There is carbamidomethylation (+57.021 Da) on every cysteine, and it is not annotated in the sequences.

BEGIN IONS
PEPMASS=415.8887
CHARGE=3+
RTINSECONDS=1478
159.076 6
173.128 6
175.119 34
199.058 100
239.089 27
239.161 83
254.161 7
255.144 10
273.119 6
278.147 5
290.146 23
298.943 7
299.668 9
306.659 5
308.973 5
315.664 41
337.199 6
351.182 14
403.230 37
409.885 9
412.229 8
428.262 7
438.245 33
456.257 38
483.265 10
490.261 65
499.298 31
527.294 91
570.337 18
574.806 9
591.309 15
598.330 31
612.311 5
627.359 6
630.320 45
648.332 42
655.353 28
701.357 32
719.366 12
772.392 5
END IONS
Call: RPTTAAGTSLDR (99%)
Theoretical neutral mass: 1244.6473 Da
Cleavages seen: 9 of 11
Residues the ladder does not order: R1-P2
Matched peaks: {"GT internal": 159.08, "y1": 175.12, "b2": 254.16, "b5-H2O^2": 255.14, "y2-NH3": 273.12, "y2": 290.15, "b6^2": 299.67, "y6-H2O^2": 315.66, "b3-H2O": 337.20, "y7-H2O^2": 351.18, "y3": 403.23, "precursor-H2O^3": 409.89, "a4": 428.26, "b4-H2O": 438.25, "b4": 456.26, "y4": 490.26, "a5": 499.30, "b5": 527.29, "a6": 570.34, "y5": 591.31, "b6": 598.33, "a7": 627.36, "y6-H2O": 630.32, "y6": 648.33, "b7": 655.35, "y7-H2O": 701.36, "y7": 719.37, "y8-H2O": 772.39}

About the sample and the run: Sampled organism(s): Homo sapiens. Peptides were fragmented with HCD.